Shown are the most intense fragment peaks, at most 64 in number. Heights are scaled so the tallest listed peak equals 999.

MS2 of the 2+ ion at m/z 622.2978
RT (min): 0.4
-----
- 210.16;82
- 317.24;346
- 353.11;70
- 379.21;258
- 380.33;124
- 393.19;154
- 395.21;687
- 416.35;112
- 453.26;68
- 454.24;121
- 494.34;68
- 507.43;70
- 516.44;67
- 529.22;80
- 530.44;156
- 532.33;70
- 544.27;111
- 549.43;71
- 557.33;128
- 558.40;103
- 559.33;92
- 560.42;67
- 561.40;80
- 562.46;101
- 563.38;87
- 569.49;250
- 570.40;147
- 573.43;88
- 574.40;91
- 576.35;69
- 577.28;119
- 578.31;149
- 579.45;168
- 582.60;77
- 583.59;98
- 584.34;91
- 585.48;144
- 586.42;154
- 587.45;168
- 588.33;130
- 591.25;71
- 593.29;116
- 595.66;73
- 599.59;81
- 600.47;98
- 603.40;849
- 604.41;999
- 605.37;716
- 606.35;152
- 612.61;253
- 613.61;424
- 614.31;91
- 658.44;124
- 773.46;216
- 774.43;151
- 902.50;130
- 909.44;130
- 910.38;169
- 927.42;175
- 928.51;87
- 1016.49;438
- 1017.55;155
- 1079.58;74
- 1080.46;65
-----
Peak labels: 317.24 [y3], 416.35 [y4], 530.44 [y5], 658.44 [y6], 773.46 [y7], 902.50 [y8], 1016.49 [y9], 927.42 [b8], 210.16 [b2-H2O], 453.26 [b4-H2O], 454.24 [b4-NH3], 909.44 [b8-H2O], 910.38 [b8-NH3], 1079.58 [b10-H2O], 613.61 [precursor-H2O^2+], 928.51 [b8 13C], 1017.55 [y9 13C]
Candidates, best first:
1) (+42.01)-GQNEDQNVGIK (uncertain, 45%)
Measured neutral mass: 1242.581 Da

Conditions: Proteins were cut into peptides with trypsin. Measured on LTQ Orbitrap Velos. Low-resolution MS/MS; allow 0.5 m/z on fragment masses.